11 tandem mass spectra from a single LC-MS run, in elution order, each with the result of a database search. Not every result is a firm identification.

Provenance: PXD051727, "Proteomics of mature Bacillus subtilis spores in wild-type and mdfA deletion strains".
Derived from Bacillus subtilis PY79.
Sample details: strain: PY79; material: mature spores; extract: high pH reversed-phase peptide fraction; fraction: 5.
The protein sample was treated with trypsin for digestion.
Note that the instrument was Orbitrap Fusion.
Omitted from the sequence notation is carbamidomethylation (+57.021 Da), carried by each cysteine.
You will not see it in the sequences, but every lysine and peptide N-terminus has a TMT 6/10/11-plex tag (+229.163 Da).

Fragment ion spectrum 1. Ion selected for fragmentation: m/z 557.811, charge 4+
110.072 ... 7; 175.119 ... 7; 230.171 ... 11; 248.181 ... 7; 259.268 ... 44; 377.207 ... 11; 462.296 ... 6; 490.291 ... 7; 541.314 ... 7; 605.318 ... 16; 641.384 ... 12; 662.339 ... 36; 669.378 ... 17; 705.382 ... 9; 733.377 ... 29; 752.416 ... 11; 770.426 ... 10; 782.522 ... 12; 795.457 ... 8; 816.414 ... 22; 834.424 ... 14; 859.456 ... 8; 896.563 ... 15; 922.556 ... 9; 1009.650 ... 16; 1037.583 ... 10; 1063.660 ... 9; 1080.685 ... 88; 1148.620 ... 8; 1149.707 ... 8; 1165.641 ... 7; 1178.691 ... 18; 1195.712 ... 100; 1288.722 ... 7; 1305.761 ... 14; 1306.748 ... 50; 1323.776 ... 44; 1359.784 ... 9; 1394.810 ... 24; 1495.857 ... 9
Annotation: 175.119 is y1, 782.522 is y4, 896.563 is y5, 1009.650 is y6, 1080.685 is y7, 1195.712 is y8, 1323.776 is y9, 1394.810 is y10, 1495.857 is y11, 377.207 is b1, 490.291 is b2, 605.318 is b3, 662.339 is b4, 733.377 is b5, 834.424 is b6, 1063.660 is y7-NH3, 1178.691 is y8-NH3, 1306.748 is y9-NH3, 669.378 is b5-CH4SO, 770.426 is b6-CH4SO, 816.414 is b6-H2O, 462.296 is a2, 705.382 is a5, 110.072 is imm. H, 230.171 is tag ion
Match: M[+15.9949]IDGATAQN[+0.9840]ALNHIKR (99%)
Bond coverage: 13 of 15
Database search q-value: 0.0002
Measured neutral mass: 2227.215 Da

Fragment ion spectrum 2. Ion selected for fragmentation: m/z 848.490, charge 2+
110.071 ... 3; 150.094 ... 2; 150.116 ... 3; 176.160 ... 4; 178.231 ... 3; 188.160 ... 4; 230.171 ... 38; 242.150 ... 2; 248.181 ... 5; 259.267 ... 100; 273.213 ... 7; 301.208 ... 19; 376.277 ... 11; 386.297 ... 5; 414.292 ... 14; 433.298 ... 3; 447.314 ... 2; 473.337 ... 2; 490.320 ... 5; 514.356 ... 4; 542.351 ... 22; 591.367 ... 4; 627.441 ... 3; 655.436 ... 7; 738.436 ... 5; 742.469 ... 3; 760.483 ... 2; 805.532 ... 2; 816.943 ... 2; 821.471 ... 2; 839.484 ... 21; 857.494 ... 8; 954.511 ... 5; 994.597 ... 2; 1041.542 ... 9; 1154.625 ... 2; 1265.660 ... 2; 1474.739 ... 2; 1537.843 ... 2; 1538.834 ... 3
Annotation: 376.277 is y1, 490.320 is y2, 591.367 is y3, 738.436 is y4, 839.484 is y5, 954.511 is y6, 1041.542 is y7, 1154.625 is y8, 301.208 is b1, 414.292 is b2, 542.351 is b3, 655.436 is b4, 742.469 is b5, 857.494 is b6, 821.471 is y5-H2O, 1265.660 is y9-NH3, 273.213 is a1, 386.297 is a2, 514.356 is a3, 627.441 is a4, 242.150 is int IQ, 230.171 is tag ion
Match: AIQISN[+0.9840]TFTNK (99%)
Bond coverage: 10 of 10
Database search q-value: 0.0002
Measured neutral mass: 1694.965 Da

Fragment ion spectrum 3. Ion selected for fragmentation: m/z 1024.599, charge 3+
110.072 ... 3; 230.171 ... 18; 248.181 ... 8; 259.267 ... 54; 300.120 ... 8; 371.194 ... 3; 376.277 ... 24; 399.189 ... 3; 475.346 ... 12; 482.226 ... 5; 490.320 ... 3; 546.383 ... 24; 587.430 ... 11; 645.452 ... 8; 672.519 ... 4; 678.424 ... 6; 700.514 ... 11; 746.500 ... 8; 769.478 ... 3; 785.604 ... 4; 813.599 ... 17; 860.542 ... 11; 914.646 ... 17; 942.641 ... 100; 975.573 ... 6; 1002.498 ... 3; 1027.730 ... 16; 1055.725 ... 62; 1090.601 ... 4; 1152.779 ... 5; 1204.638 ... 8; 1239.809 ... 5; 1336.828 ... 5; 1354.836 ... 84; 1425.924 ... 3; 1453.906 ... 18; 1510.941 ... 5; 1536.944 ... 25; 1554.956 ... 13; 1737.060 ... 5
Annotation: 376.277 is y1, 475.346 is y2, 546.383 is y3, 645.452 is y4, 746.500 is y5, 860.542 is y6, 975.573 is y7, 1090.601 is y8, 1204.638 is y9, 587.430 is b1, 700.514 is b2, 813.599 is b3, 942.641 is b4, 1055.725 is b5, 1152.779 is b6, 1239.809 is b7, 1354.836 is b8, 1453.906 is b9, 1554.956 is b10, 1336.828 is b8-H2O, 1536.944 is b10-H2O, 1737.060 is b12-H2O, 672.519 is a2, 785.604 is a3, 914.646 is a4, 1027.730 is a5, 300.120 is int PSD, 399.189 is int PSDV, 230.171 is tag ion
Match: KLLEIPSDVTVTLNDN[+0.9840]NTVAVK (95%)
Bond coverage: 19 of 21
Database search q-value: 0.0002
Measured neutral mass: 3070.775 Da

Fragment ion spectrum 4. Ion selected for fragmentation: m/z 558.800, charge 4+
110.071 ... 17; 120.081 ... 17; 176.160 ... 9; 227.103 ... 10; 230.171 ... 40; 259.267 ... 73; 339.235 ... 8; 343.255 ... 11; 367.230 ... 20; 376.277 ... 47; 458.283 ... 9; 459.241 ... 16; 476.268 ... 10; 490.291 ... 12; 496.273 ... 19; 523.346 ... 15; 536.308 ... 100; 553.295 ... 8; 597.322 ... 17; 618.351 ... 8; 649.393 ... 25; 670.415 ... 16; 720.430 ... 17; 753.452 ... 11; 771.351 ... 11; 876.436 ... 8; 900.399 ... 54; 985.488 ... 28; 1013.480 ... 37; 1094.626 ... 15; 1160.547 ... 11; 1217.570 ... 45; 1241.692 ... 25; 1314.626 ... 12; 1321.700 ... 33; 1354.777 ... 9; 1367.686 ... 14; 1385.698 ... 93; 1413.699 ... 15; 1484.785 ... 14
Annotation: 376.277 is y1, 536.308 is y2, 649.393 is y3, 720.430 is y4, 343.255 is b1, 490.291 is b2, 618.351 is b3, 771.351 is b4, 900.399 is b5, 1013.480 is b6, 1160.547 is b7, 1217.570 is b8, 1314.626 is b9, 1413.699 is b10, 985.488 is a6, 1385.698 is a10, 120.081 is imm. F, 230.171 is tag ion
Match: LM[+15.9949]QEEIFGPVVAICK, carrying an aluminium ion in place of three protons (+23.958 Da) at an undetermined site (90%)
Measured neutral mass: 2231.171 Da

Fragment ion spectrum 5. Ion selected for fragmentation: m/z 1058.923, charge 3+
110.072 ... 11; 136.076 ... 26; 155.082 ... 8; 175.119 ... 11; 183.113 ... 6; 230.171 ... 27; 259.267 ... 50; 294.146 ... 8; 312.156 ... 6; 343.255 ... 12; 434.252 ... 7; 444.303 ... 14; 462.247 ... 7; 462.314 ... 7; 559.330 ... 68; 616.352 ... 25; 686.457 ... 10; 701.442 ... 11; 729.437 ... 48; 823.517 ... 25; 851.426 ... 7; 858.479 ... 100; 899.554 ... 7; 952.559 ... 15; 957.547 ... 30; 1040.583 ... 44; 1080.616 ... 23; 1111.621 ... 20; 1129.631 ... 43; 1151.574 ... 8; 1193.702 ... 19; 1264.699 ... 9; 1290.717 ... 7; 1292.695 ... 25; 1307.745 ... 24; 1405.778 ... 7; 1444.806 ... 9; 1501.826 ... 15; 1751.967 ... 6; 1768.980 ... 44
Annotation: 175.119 is y1, 686.457 is y6, 823.517 is y7, 952.559 is y8, 1080.616 is y9, 1193.702 is y10, 1307.745 is y11, 1444.806 is y12, 1501.826 is y13, 1768.980 is y16, 343.255 is b1, 444.303 is b2, 559.330 is b3, 616.352 is b4, 729.437 is b5, 858.479 is b6, 957.547 is b7, 1129.631 is b9, 1292.695 is b10, 1405.778 is b11, 1290.717 is y11-NH3, 1751.967 is y16-NH3, 1040.583 is b8-H2O, 701.442 is a5, 1264.699 is a10, 155.082 is int PG, 462.247 is int PGIGH, 110.072 is imm. H, 136.076 is imm. Y, 230.171 is tag ion
Match: LTN[+0.9840]GIEVTAYIPGIGHNLQEHSVVLIR picked at isotope +1 (90%)
Bond coverage: 19 of 26
Measured neutral mass: 3173.747 Da (M+1 peak)

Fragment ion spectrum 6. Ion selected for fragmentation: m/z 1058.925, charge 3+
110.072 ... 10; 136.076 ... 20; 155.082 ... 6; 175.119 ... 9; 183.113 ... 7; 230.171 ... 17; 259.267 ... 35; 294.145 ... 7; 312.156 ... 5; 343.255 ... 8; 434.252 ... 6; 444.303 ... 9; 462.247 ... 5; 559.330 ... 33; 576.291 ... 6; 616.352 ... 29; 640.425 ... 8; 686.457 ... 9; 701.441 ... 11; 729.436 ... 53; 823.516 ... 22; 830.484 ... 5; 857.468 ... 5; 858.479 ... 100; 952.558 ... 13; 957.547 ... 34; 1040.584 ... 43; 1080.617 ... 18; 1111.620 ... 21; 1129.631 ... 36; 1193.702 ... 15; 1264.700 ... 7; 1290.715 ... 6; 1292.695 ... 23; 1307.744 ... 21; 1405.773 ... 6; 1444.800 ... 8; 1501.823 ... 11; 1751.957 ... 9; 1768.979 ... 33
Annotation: 175.119 is y1, 686.457 is y6, 823.516 is y7, 952.558 is y8, 1080.617 is y9, 1193.702 is y10, 1307.744 is y11, 1444.800 is y12, 1501.823 is y13, 1768.979 is y16, 343.255 is b1, 444.303 is b2, 559.330 is b3, 616.352 is b4, 729.436 is b5, 858.479 is b6, 957.547 is b7, 1129.631 is b9, 1292.695 is b10, 1405.773 is b11, 1290.715 is y11-NH3, 1751.957 is y16-NH3, 1040.584 is b8-H2O, 701.441 is a5, 830.484 is a6, 1264.700 is a10, 155.082 is int PG, 462.247 is int PGIGH, 576.291 is int PGIGHN, 110.072 is imm. H, 136.076 is imm. Y, 230.171 is tag ion
Match: LTN[+0.9840]GIEVTAYIPGIGHNLQEHSVVLIR picked at isotope +1 (90%)
Bond coverage: 19 of 26
Measured neutral mass: 3173.753 Da (M+1 peak)

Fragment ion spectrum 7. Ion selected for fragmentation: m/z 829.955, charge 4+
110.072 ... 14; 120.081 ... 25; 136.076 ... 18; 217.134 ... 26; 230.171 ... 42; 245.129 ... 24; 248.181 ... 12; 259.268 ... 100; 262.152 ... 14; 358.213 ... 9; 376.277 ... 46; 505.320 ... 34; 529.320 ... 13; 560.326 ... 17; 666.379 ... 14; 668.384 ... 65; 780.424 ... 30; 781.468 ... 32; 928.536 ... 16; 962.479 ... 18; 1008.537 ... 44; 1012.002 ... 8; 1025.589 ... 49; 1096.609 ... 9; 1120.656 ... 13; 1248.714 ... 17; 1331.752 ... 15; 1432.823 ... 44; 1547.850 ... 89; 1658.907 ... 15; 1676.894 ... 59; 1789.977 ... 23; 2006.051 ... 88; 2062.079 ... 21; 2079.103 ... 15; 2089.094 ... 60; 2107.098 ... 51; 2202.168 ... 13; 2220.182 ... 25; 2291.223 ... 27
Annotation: 376.277 is y1, 505.320 is y2, 668.384 is y3, 781.468 is y4, 928.536 is y5, 1025.589 is y6, 560.326 is b3, 962.479 is b6, 1432.823 is b8, 1547.850 is b9, 1676.894 is b10, 1789.977 is b11, 2006.051 is b13, 2107.098 is b14, 2220.182 is b15, 2291.223 is b16, 2089.094 is b14-H2O, 2202.168 is b15-H2O, 2079.103 is a14, 217.134 is int PF-CO, 245.129 is int PF, 358.213 is int PFL, 120.081 is imm. F, 136.076 is imm. Y, 230.171 is tag ion
Match: TTQWSEIKN[+0.9840]EITDTLAPFLYEK picked at isotope +1 (90%)
Bond coverage: 15 of 21
Measured neutral mass: 3315.791 Da (M+1 peak)

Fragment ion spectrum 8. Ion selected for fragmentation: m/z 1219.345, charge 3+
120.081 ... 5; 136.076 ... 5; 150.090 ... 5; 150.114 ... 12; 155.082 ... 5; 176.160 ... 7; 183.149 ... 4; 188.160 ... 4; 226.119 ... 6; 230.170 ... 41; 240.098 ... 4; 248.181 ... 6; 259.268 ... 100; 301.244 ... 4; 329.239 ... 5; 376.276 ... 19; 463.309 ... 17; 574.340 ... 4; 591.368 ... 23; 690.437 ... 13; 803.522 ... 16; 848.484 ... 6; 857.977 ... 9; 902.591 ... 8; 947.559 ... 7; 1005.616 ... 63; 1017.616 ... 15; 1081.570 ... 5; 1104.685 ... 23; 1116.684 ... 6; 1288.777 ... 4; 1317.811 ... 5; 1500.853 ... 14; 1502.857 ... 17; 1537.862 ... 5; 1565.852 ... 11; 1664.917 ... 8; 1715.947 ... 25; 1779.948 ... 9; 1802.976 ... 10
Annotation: 376.276 is y1, 463.309 is y2, 591.368 is y3, 690.437 is y4, 803.522 is y5, 902.591 is y6, 1017.616 is y7, 1116.684 is y8, 329.239 is b1, 1005.616 is b5, 1104.685 is b6, 1288.777 is b8, 574.340 is y3-NH3, 1500.853 is b10-CH4SO, 301.244 is a1, 120.081 is imm. F, 230.170 is tag ion
Match: VGFKDVPSM[+15.9949]EVDSTQELSLVDVLVQSK picked at isotope +3 (90%)
Bond coverage: 12 of 26
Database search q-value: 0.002
Measured neutral mass: 3655.013 Da (M+3 peak)

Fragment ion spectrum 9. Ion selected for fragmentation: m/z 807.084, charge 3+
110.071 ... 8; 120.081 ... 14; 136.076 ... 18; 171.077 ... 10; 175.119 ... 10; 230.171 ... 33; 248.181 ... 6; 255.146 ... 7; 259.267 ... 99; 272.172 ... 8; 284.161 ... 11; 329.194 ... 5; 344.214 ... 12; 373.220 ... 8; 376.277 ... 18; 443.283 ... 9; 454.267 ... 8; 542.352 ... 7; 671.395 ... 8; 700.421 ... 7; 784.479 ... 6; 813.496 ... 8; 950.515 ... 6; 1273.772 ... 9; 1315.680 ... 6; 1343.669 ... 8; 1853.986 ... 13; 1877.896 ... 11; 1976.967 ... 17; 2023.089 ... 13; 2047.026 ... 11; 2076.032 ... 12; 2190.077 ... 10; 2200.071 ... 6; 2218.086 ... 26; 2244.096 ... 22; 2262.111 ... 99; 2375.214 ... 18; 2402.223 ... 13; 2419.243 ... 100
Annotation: 175.119 is y1, 272.172 is y2, 373.220 is y3, 1877.896 is y16, 1976.967 is y17, 2076.032 is y18, 344.214 is b1, 443.283 is b2, 542.352 is b3, 700.421 is b5, 950.515 is b7, 1343.669 is b10, 2047.026 is b16, 255.146 is y2-NH3, 1315.680 is a10, 2419.243 is precursor, 120.081 is imm. F, 136.076 is imm. Y, 230.171 is tag ion
Match: NVVGTYSIEEFVQSLETPR with a sodium ion in place of a proton (+21.982 Da); the site is not settled (90%)
Measured neutral mass: 2418.230 Da

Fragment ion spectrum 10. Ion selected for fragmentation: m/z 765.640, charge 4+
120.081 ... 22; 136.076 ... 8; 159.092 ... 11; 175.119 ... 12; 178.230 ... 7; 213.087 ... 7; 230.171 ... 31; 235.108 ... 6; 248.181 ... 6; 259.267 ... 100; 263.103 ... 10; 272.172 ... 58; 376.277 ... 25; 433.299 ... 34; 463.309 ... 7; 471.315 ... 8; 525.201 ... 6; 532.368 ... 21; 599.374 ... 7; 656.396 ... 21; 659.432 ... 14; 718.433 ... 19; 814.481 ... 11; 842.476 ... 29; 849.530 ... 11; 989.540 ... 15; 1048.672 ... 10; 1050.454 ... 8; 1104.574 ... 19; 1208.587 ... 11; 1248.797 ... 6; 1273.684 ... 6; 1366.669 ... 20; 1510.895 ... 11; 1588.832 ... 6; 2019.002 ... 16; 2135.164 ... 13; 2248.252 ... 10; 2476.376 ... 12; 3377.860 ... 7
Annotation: 376.277 is y1, 433.299 is y2, 532.368 is y3, 718.433 is y5, 1208.587 is y9, 471.315 is b2, 599.374 is b3, 656.396 is b4, 842.476 is b5, 989.540 is b6, 1104.574 is b7, 1366.669 is b9, 814.481 is a5, 525.201 is int FDFD, 120.081 is imm. F, 159.092 is imm. W, 230.171 is tag ion
Match: IQQGWFDFDVIVATPDMM[+15.9949]GEVGK picked at isotope +2 (55%) or IQQGWFDFDVIVATPDM[+15.9949]MGEVGK picked at isotope +2 (40%)
These differ only in where the modification sits.
Measured neutral mass: 3058.531 Da (M+2 peak)

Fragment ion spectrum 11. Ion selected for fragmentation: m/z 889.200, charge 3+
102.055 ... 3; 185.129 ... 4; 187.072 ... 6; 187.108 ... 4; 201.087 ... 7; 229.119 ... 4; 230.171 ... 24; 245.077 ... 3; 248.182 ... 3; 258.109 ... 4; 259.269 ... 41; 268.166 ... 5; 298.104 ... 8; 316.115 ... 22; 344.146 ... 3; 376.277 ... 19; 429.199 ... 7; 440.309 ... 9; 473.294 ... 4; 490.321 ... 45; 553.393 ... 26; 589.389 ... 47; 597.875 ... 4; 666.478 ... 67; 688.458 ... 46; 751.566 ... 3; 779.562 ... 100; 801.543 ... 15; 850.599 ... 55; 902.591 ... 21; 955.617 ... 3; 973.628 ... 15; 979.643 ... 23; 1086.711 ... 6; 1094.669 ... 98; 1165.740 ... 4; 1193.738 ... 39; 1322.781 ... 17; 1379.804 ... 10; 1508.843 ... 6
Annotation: 376.277 is y1, 490.321 is y2, 589.389 is y3, 688.458 is y4, 801.543 is y5, 902.591 is y6, 973.628 is y7, 1086.711 is y8, 440.309 is b2, 553.393 is b3, 666.478 is b4, 779.562 is b5, 850.599 is b6, 979.643 is b7, 1094.669 is b8, 1193.738 is b9, 1322.781 is b10, 1379.804 is b11, 1508.843 is b12, 473.294 is y2-NH3, 955.617 is y7-H2O, 751.566 is a5, 1165.740 is a9, 185.129 is int IA, 187.072 is int EG, 201.087 is int AE, 229.119 is int VE, 245.077 is int ED, 258.109 is int GEA, 298.104 is int AED-H2O, 316.115 is int AED, 344.146 is int EDV, 429.199 is int IAED, 102.055 is imm. E, 230.171 is tag ion
Match: PLLLIAEDVEGEALATLVVNK (80%) or PLLIIAEDVEGEALATLVVNK (20%)
Mass alone cannot separate the I and L versions.
Measured neutral mass: 2664.578 Da